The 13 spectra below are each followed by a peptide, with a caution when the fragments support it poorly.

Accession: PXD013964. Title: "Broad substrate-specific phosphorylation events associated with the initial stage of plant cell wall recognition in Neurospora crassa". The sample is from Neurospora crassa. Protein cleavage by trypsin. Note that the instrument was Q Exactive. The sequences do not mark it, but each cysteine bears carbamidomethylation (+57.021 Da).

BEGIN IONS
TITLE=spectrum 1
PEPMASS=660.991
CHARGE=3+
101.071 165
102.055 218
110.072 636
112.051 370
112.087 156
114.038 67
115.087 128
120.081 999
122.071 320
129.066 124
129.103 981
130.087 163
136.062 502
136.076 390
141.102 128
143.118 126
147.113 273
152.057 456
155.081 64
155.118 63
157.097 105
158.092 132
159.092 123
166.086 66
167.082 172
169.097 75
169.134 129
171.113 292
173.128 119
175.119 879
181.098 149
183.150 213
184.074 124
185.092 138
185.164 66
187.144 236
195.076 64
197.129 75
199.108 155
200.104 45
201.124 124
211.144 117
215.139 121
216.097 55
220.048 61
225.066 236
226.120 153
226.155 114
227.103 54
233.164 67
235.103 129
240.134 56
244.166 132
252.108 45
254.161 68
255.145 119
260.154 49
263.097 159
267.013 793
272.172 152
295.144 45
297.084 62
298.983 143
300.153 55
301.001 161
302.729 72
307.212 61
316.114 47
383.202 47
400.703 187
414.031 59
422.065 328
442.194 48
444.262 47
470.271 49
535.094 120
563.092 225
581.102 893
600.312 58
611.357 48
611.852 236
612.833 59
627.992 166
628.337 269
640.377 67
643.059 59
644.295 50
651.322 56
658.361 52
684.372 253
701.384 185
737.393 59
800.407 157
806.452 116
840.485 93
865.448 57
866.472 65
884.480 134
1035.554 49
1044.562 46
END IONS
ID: unassigned

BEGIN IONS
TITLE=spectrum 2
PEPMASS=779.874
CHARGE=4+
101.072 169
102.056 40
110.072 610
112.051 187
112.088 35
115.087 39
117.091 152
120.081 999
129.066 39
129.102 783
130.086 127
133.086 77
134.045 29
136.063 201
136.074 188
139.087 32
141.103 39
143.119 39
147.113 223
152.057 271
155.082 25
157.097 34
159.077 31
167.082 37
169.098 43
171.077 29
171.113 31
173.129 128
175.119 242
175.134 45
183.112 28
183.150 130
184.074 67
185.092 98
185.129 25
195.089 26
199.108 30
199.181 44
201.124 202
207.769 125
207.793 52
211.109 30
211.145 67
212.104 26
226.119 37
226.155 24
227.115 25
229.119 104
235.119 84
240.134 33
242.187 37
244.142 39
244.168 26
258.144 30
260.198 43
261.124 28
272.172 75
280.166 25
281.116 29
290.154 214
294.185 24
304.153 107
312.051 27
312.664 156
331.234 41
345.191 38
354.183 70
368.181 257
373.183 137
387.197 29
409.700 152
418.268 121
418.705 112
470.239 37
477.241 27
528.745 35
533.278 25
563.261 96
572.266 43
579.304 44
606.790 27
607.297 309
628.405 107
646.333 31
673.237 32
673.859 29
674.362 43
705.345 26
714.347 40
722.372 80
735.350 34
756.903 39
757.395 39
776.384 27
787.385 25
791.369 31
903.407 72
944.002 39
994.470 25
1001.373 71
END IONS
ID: SREPHQTYGSLSTFHGTGAFGTS[Phospho]PISALK picked at isotope +2, more likely than not, 75%; SREPHQTYGSLSTFHGTGAFGT[Phospho]SPISALK picked at isotope +2, less likely, 15%
The site of the modification is ambiguous.
Protein's organism: Neurospora crassa
Fragment matches (best match):
* 101.072 = immonium Q
* 102.056 = immonium E
* 110.072 = immonium H
* 112.088 = immonium R-NH3
* 120.081 = immonium F
* 129.066 = int GA
* 129.102 = y1-H2O
* 130.086 = y1-NH3
* 136.074 = immonium Y
* 147.113 = y1
* 159.077 = int GT
* 183.150 = int PI-CO
* 185.129 = int AL
* 195.089 = int HG
* 201.124 = y4-NH3²⁺
* 211.145 = int PI
* 227.115 = b2-NH3
* 235.119 = int PH
* 240.134 = int GSL-H2O
* 242.187 = y2-H2O
* 244.142 = b2
* 258.144 = int GSL
* 260.198 = y2
* 304.153 = b5²⁺
* 331.234 = y3
* 345.191 = a3
* 368.181 = b6²⁺
* 373.183 = b3
* 409.700 = b7-H2O²⁺
* 418.268 = y4
* 418.705 = b7²⁺
* 470.239 = b4
* 477.241 = y9²⁺
* 528.745 = b9²⁺
* 563.261 = b10-H2O²⁺
* 572.266 = b10²⁺
* 579.304 = a5
* 607.297 = b5
* 628.405 = y6
* 735.350 = b6
* 787.385 = b14-H2O²⁺

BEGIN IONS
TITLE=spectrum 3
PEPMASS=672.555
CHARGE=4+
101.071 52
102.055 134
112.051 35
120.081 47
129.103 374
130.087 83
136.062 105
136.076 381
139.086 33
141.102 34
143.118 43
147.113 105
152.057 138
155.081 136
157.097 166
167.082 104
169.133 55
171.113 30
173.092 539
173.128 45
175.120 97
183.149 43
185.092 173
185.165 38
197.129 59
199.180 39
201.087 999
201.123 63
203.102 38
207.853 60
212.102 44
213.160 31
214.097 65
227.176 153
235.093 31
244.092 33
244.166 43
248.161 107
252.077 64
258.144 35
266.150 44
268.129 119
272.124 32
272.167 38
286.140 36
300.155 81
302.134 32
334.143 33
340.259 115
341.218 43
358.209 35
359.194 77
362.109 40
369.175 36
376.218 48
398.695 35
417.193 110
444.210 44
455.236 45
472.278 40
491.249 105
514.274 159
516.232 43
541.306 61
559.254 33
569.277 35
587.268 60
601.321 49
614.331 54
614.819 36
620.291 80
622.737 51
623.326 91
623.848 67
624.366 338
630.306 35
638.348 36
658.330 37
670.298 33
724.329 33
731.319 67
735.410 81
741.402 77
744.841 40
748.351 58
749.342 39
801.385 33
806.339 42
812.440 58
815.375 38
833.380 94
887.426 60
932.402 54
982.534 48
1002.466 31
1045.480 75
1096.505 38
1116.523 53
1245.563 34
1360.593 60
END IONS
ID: AEVPSTTEATLKDEALS[Phospho]DQEDQTK picked at isotope +1, almost certain, 99%
PTMs: phosphorylation on S17
Molecular formula: C107H177N28O50P
Monoisotopic mass: 2685.1906 Da
Bond coverage: 10 of 23
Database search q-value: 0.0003
Protein's organism: Neurospora crassa
Fragment matches:
* 101.071 = immonium Q
* 102.055 = immonium E
* 129.103 = y1-H2O
* 130.087 = y1-NH3
* 147.113 = y1
* 173.092 = a2
* 201.087 = b2
* 248.161 = y2
* 268.129 = int PST-H2O
* 286.140 = int PST
* 300.155 = b3
* 302.134 = y5-NH3²⁺
* 358.209 = y3-H2O
* 359.194 = y3-NH3
* 376.218 = y3
* 444.210 = int KDEA
* 491.249 = y4
* 516.232 = int PSTTE
* 587.268 = int PSTTEA
* 614.819 = b12²⁺
* 620.291 = y5
* 731.319 = y6-NH3
* 744.841 = y13-H3PO4²⁺
* 748.351 = y6
* 801.385 = y14-H3PO4²⁺
* 815.375 = b8
* 887.426 = y16-H3PO4²⁺
* 932.402 = y8-H3PO4
* 1002.466 = y18-H3PO4²⁺
* 1045.480 = y9-H3PO4
* 1096.505 = y20-H3PO4²⁺
* 1116.523 = y10-H3PO4
* 1245.563 = y11-H3PO4
* 1360.593 = y12-H3PO4

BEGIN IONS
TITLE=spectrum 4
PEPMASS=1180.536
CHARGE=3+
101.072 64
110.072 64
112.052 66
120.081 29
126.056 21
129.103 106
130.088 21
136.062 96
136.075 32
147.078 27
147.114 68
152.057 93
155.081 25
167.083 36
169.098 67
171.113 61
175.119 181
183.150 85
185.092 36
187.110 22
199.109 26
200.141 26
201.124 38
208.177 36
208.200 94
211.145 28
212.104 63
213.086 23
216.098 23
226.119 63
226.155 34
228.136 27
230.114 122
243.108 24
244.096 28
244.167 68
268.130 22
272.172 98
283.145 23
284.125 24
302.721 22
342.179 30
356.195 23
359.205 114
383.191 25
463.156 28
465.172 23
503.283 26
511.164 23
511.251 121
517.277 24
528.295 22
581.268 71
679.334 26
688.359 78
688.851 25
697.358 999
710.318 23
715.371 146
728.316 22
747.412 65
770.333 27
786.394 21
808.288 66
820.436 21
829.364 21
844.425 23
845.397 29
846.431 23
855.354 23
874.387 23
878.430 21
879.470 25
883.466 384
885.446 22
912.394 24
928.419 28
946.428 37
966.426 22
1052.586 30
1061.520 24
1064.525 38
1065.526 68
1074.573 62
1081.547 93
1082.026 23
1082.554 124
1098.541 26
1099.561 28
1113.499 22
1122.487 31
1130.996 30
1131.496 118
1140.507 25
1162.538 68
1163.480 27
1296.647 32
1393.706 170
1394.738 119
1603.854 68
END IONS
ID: ESS[Phospho]SQNLYSAETGSDAN[Deamidated]LPLPPTSQPAPTSAPSR picked at isotope +1, about even, 55%; ESSS[Phospho]QNLYSAETGSDANLPLPPTSQPAPTSAPSR picked at isotope +2, less likely, 10%; ESS[Phospho]SQNLYSAETGSDANLPLPPTSQPAPTSAPSR picked at isotope +2, less likely, 10%; ES[Phospho]SSQNLYSAETGSDANLPLPPTSQPAPTSAPSR picked at isotope +2, less likely, 10%
Protein's organism: Neurospora crassa
Fragment matches (best match):
* 101.072 = immonium Q
* 136.075 = immonium Y
* 167.083 = int PS-H2O
* 169.098 = int PA
* 171.113 = int PT-CO
* 175.119 = y1
* 183.150 = int LP-CO
* 185.092 = int PS
* 199.109 = int PT
* 200.141 = int NL-CO
* 211.145 = int LP
* 216.098 = int SQ
* 226.119 = int QP
* 228.136 = int NL
* 243.108 = int QN
* 342.179 = y3-NH3
* 356.195 = int QNL
* 359.205 = y3
* 383.191 = int PPTS
* 511.251 = int PPTSQ
* 517.277 = y5
* 688.359 = y14-H2O²⁺
* 688.851 = y14-NH3²⁺
* 697.358 = y14²⁺
* 715.371 = y7
* 728.316 = b7-H3PO4
* 808.288 = b7-H2O
* 883.466 = y9
* 1081.547 = y22²⁺
* 1098.541 = y11
* 1296.647 = y13
* 1393.706 = y14
* 1603.854 = y16

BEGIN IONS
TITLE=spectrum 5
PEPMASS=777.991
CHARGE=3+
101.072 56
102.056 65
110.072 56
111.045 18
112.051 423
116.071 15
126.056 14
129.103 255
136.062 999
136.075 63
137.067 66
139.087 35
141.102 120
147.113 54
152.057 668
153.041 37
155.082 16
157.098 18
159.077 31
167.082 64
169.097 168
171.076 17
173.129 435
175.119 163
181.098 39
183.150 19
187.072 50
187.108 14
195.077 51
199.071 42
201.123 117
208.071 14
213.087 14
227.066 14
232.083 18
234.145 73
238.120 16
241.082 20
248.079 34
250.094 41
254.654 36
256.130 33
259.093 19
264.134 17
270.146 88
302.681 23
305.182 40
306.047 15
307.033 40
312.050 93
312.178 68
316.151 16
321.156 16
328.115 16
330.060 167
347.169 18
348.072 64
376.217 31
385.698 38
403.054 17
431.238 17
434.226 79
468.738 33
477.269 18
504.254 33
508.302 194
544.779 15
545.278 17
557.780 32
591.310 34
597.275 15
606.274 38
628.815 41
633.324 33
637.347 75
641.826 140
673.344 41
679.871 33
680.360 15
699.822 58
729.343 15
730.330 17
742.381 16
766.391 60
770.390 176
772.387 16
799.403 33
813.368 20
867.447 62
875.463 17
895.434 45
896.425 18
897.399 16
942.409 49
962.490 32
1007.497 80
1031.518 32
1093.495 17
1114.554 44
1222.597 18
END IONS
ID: TVDSDSGYGEGSAAS[Phospho]PPGANAANR picked at isotope +1, more likely than not, 70%
Fragment matches:
* 102.056 = immonium E
* 136.075 = immonium Y
* 173.129 = a2
* 175.119 = y1
* 201.123 = b2
* 316.151 = b3
* 385.698 = y8²⁺
* 431.238 = y4
* 434.226 = y9²⁺
* 468.738 = y10-H3PO4²⁺
* 504.254 = y11-H3PO4²⁺
* 545.278 = y5
* 673.344 = y7
* 770.390 = y8
* 867.447 = y9
* 1007.497 = y11-H3PO4
* 1222.597 = y14-H3PO4

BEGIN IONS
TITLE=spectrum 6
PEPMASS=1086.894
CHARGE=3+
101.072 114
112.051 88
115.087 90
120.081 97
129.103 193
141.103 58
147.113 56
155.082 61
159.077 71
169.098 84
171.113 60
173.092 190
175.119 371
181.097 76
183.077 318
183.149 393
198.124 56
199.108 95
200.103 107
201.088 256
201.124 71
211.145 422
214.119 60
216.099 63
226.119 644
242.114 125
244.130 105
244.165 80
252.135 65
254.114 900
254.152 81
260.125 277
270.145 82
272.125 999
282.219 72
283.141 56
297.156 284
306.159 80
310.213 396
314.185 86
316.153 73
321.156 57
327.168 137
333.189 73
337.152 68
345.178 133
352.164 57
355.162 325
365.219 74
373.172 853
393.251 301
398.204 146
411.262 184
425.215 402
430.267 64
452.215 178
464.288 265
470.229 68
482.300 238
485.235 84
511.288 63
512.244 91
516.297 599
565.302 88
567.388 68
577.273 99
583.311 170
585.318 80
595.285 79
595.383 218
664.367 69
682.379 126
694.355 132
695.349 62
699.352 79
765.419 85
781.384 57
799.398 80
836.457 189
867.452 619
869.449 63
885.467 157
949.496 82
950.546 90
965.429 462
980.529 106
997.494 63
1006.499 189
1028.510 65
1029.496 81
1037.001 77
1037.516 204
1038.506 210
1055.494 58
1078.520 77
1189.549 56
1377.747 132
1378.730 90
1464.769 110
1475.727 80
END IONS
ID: unidentified

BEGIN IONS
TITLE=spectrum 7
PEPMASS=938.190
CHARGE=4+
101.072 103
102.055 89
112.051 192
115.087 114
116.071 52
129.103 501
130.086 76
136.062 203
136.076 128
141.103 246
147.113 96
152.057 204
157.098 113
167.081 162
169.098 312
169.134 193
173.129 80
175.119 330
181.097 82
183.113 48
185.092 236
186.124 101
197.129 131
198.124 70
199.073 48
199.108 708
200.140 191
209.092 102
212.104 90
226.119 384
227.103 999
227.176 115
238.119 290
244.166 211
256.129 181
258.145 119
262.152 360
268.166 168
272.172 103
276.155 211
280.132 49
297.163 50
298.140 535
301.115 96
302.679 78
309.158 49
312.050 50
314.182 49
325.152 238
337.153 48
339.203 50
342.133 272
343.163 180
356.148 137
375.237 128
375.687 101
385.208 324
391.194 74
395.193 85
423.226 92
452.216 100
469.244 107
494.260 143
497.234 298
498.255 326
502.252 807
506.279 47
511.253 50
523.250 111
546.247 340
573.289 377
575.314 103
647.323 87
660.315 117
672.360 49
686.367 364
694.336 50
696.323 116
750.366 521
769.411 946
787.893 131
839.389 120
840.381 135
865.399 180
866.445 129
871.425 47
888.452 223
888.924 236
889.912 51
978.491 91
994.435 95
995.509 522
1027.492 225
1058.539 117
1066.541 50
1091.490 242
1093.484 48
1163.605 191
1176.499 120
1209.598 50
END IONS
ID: SSGS[Phospho]PVPS[Phospho]PVKAPLQEPQPEAPSASPAPEPVAPEEK picked at isotope +1, about even, 50%; SSGS[Phospho]PVPSPVKAPLQEPQPEAPSAS[Phospho]PAPEPVAPEEK picked at isotope +1, less likely, 10%; SS[Phospho]GSPVPS[Phospho]PVKAPLQEPQPEAPSASPAPEPVAPEEK picked at isotope +1, less likely, 5%; SSGS[Phospho]PVPSPVKAPLQEPQPEAPS[Phospho]ASPAPEPVAPEEK picked at isotope +1, less likely, 5%
The site of the modification is ambiguous.
Fragment matches (best match):
* 101.072 = immonium Q
* 102.055 = immonium E
* 129.103 = y1-H2O
* 130.086 = y1-NH3
* 147.113 = y1
* 238.119 = int APS-H2O
* 256.129 = int APS
* 258.145 = y2-H2O
* 268.166 = int PVA
* 276.155 = y2
* 280.132 = int PEA-H2O
* 298.140 = int PEA
* 301.115 = b4-H3PO4
* 339.203 = int PLQ
* 343.163 = int PSAS
* 356.148 = int PEE
* 385.208 = y7²⁺
* 395.193 = int PEAP
* 423.226 = int PEPV
* 452.216 = int EPQP
* 494.260 = int PEPVA
* 497.234 = b6-H3PO4
* 498.255 = y9²⁺
* 502.252 = y4
* 511.253 = int PSASPA
* 523.250 = int PQPEA
* 573.289 = y5
* 660.315 = int PS[Phospho]PVKA
* 672.360 = y6
* 769.411 = y7
* 978.491 = y9-NH3
* 995.509 = y9
* 1066.541 = y10
* 1163.605 = y11

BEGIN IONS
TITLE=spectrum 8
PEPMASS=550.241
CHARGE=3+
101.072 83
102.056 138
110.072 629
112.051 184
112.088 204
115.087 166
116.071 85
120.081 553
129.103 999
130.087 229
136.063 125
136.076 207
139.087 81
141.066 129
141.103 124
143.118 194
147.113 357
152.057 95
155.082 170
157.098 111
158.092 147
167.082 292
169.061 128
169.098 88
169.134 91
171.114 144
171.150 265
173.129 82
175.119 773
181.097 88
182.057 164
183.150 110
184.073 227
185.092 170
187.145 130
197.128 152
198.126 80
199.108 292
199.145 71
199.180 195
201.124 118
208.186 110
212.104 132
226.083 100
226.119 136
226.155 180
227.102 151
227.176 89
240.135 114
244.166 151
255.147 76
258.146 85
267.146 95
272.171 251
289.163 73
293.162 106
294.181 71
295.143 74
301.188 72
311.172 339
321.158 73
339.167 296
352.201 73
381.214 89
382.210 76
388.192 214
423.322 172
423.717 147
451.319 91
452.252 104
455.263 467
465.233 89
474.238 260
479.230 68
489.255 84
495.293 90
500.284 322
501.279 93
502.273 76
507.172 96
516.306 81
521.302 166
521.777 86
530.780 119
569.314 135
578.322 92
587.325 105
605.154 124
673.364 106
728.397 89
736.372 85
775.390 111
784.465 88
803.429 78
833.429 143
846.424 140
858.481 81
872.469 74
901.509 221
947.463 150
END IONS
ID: TS[Phospho]SNNSVHTANPNPK picked at isotope +1, less likely, 25%; TSS[Phospho]NNSVHTANPNPK picked at isotope +1, less likely, 20%; TSSNNSVHT[Phospho]ANPNPK picked at isotope +1, less likely, 15%; TSSNNS[Phospho]VHTANPNPK picked at isotope +1, less likely, 10%
The site of the modification is ambiguous.
Fragment matches (best match):
* 110.072 = immonium H
* 129.103 = y1-H2O
* 130.087 = y1-NH3
* 147.113 = y1
* 226.155 = y2-H2O
* 244.166 = y2
* 455.263 = y4

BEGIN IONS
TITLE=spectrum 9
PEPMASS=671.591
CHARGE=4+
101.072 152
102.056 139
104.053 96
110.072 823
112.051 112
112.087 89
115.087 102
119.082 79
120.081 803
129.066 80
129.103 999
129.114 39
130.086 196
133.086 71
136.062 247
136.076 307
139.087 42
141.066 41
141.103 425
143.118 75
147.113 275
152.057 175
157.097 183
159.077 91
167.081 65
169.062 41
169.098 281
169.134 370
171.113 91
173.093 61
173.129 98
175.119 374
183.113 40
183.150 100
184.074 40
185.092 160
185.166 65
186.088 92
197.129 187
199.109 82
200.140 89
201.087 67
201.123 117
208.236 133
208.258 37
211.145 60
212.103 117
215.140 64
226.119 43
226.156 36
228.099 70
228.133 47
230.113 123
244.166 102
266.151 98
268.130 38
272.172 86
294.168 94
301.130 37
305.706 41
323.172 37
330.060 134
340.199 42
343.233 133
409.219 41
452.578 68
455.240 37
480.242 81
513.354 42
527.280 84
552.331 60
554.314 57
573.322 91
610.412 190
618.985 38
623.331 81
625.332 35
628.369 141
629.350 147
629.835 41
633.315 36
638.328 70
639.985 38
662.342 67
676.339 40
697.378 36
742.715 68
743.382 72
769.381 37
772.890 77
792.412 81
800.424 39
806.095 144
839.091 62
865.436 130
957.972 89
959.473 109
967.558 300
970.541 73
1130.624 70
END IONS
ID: APSNRPPS[Phospho]VLSQTHYPNKPTSPVK picked at isotope +1, more likely than not, 75%; APS[Phospho]NRPPSVLSQTHYPNKPTSPVK picked at isotope +1, less likely, 10%
The site of the modification is ambiguous.
Protein's organism: Neurospora crassa
Fragment matches (best match):
* 101.072 = immonium Q
* 110.072 = immonium H
* 112.087 = immonium R-NH3
* 129.103 = y1-H2O
* 129.114 = immonium R
* 130.086 = y1-NH3
* 136.076 = immonium Y
* 141.103 = a2
* 147.113 = y1
* 169.098 = b2
* 228.133 = a3
* 340.199 = int PNK
* 343.233 = y3
* 455.240 = int PSNR
* 623.331 = b6
* 625.332 = y11-H2O²⁺
* 628.369 = y6
* 792.412 = y14²⁺
* 967.558 = y9
* 1130.624 = y10

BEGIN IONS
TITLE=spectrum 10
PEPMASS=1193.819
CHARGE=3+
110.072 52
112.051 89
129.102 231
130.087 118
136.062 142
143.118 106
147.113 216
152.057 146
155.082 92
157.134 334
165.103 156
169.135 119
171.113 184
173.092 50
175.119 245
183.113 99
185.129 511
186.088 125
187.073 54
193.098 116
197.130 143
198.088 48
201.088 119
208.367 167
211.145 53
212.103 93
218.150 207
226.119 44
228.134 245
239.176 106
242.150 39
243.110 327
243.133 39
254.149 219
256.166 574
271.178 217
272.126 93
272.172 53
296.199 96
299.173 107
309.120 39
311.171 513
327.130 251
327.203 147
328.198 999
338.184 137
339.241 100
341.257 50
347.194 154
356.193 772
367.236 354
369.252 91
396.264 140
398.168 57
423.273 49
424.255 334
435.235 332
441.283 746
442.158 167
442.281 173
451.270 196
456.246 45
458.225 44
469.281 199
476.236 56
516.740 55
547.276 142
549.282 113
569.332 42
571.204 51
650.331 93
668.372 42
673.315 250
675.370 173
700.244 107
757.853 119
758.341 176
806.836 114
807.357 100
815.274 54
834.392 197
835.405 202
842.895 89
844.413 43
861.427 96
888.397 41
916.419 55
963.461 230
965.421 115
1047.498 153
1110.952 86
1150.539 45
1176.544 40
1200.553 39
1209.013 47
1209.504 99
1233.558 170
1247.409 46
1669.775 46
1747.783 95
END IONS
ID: ALALAEAES[Phospho]QPVT[Phospho]ESEAAHDEHEDSGAPNDAEK picked at isotope +1, about even, 40%; ALALAEAES[Phospho]QPVTES[Phospho]EAAHDEHEDSGAPNDAEK picked at isotope +1, about even, 40%
The site of the modification is ambiguous.
Fragment matches (best match):
* 110.072 = immonium H
* 129.102 = y1-H2O
* 130.087 = y1-NH3
* 147.113 = y1
* 157.134 = a2
* 185.129 = b2
* 256.166 = b3
* 341.257 = a4
* 347.194 = y3
* 369.252 = b4
* 569.332 = b6
* 673.315 = y6
* 888.397 = y9
* 1110.952 = y21-H3PO4²⁺
* 1209.013 = y23-H3PO4²⁺
* 1209.504 = y23-H3PO4²⁺ M+1

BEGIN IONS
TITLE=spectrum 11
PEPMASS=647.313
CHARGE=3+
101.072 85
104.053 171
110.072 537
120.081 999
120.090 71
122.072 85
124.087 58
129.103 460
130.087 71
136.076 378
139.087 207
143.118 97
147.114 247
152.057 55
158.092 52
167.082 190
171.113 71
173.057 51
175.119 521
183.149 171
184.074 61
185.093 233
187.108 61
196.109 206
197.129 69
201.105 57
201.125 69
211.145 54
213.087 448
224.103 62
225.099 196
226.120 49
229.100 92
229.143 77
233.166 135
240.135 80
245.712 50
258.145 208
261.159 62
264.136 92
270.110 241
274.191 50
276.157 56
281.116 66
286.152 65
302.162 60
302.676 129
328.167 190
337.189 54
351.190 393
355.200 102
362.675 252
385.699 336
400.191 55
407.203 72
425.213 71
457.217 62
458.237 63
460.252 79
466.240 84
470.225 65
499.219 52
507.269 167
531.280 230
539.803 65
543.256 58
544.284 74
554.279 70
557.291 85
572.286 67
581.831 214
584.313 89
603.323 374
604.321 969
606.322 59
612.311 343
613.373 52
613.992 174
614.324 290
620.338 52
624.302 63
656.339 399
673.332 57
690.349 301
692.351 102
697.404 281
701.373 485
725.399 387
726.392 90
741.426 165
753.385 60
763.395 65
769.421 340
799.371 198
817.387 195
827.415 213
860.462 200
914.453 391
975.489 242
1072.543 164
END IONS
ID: TSRDT[Phospho]LIPDGLSPMVEK picked at isotope +1, about even, 55%; T[Phospho]SRDTLIPDGLSPMVEK picked at isotope +1, less likely, 25%; TS[Phospho]RDTLIPDGLSPMVEK picked at isotope +1, less likely, 15%
The site of the modification is ambiguous.
Protein's organism: Neurospora crassa
Fragment matches (best match):
* 104.053 = immonium M
* 129.103 = y1-H2O
* 130.087 = y1-NH3
* 147.114 = y1
* 258.145 = y2-H2O
* 270.110 = int PDG
* 276.157 = y2
* 302.162 = y5²⁺
* 328.167 = b3-NH3
* 355.200 = int GLSP
* 457.217 = int PMVE
* 470.225 = int PDGLS
* 543.256 = b5-H3PO4
* 584.313 = y11-H2O²⁺
* 603.323 = y5
* 604.321 = y5 M+1
* 614.324 = parent-H3PO4³⁺
* 656.339 = b6-H3PO4
* 673.332 = y6-NH3
* 690.349 = y6
* 769.421 = b7-H3PO4
* 860.462 = y8
* 975.489 = y9
* 1072.543 = y10

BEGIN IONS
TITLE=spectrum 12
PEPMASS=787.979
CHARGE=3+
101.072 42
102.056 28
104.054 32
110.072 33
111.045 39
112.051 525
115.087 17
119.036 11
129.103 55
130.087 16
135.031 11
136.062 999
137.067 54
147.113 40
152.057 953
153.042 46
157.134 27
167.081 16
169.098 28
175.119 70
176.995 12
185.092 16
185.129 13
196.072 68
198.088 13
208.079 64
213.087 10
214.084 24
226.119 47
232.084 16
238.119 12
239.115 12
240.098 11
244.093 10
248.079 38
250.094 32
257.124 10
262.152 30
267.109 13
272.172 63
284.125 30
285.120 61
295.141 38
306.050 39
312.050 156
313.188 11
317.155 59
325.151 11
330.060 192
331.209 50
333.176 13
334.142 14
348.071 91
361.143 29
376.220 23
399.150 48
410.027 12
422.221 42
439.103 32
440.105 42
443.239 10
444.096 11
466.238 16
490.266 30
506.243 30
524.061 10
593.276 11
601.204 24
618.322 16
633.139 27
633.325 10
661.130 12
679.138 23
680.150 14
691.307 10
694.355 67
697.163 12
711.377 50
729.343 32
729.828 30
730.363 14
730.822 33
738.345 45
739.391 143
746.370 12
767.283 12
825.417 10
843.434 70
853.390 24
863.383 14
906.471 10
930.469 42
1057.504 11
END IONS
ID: GSSAPADDSDSMT[Phospho]ESPQQNGATK picked at isotope +1, about even, 40%; GSSAPADDSDS[Phospho]MTESPQQNGATK picked at isotope +1, less likely, 20%; GSS[Phospho]APADDSDSMTESPQQNGATK picked at isotope +1, less likely, 10%; GSSAPADDS[Phospho]DSMTESPQQNGATK picked at isotope +1, less likely, 10%
The site of the modification is ambiguous.
Fragment matches (best match):
* 101.072 = immonium Q
* 102.056 = immonium E
* 104.054 = immonium M
* 129.103 = y1-H2O
* 130.087 = y1-NH3
* 147.113 = y1
* 214.084 = b3-H2O
* 285.120 = b4-H2O
* 376.220 = y4
* 422.221 = y8²⁺
* 490.266 = y5
* 618.322 = y6
* 825.417 = y8-H2O
* 843.434 = y8
* 930.469 = y9

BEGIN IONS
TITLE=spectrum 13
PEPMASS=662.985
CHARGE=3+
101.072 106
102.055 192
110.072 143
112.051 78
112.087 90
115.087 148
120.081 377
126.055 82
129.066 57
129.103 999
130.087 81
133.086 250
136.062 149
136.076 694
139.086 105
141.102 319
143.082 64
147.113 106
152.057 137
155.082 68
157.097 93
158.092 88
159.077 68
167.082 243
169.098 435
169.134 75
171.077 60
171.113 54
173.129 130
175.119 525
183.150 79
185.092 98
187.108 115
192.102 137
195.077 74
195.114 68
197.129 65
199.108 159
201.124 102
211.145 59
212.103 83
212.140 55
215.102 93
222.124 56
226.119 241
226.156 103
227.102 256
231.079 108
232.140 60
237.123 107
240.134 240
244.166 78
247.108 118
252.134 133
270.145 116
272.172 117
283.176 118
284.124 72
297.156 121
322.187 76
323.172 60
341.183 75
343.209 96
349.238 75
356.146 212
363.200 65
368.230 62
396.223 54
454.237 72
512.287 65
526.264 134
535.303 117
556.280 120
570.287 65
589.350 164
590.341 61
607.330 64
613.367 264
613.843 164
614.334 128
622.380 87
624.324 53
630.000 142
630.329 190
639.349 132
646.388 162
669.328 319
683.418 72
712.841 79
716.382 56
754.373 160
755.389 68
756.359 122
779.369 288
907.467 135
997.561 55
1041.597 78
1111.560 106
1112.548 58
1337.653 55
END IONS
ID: YTNPEELPGKTS[Phospho]PFIGR picked at isotope +1, about even, 45%; TDGRPPHMHENRMPSPK, less likely, 15%
The evidence is split between these peptides.
Fragment matches (best match):
* 102.055 = immonium E
* 112.087 = immonium R-NH3
* 120.081 = immonium F
* 136.076 = immonium Y
* 158.092 = y1-NH3
* 175.119 = y1
* 232.140 = y2
* 237.123 = a2
* 247.108 = b2-H2O
* 283.176 = int PGK
* 356.146 = int PEE
* 556.280 = b10-H2O²⁺
* 570.287 = y10²⁺
* 589.350 = y5
* 630.000 = parent-H3PO4³⁺
* 630.329 = parent-H3PO4³⁺ M+1
* 756.359 = y6
* 1041.597 = y10-H3PO4
* 1111.560 = b10-H2O
* 1112.548 = b10-NH3